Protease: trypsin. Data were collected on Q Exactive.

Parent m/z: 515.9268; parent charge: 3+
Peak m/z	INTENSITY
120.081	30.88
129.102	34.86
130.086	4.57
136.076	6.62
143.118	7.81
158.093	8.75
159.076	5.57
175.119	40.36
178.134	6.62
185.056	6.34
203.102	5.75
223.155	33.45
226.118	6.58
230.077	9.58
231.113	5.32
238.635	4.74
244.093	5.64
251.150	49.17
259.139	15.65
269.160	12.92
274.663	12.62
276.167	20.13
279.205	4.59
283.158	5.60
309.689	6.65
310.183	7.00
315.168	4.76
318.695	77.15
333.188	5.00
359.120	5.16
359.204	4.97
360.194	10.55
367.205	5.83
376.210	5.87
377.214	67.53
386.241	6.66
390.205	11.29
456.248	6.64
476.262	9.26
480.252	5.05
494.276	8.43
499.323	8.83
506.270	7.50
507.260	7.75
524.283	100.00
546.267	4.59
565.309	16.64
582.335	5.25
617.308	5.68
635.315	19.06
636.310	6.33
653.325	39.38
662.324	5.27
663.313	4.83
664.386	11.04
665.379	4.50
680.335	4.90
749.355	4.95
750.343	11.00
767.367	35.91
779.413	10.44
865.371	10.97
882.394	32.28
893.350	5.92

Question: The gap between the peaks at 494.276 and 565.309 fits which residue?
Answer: Delta = 71.033; match: alanine (A) (residue mass 71.037).

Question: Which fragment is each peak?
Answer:
120.081,immonium F
158.093,y1-NH3
175.119,y1
203.102,internal-TT
223.155,a2
230.077,internal-DN
238.635,b4-H2O²⁺
244.093,internal-NE
251.150,b2
259.139,y2-NH3
276.167,y2
283.158,b5²⁺
315.168,internal-KDA
359.120,internal-DNE
359.204,y3-H2O
377.214,y3
390.205,b7²⁺
476.262,b4-H2O
494.276,b4
506.270,y4-H2O
507.260,y4-NH3
524.283,y4
565.309,b5
635.315,y5-H2O
653.325,y5
749.355,y6-H2O
750.343,y6-NH3
767.367,y6
865.371,y7-NH3
882.394,y7

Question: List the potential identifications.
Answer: HLKDAVDNEFTTR
Estimated confidence: firm, 99%

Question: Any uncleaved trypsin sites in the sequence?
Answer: Yes, 1: after K3.

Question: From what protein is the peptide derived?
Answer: 40S ribosomal protein S4 (AA0117_g1946, A0A177E256, Alternaria alternata), residues 209 to 221.

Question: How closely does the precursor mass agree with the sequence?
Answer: Calculation gives m/z 515.9267, hence an error of +0.2 ppm.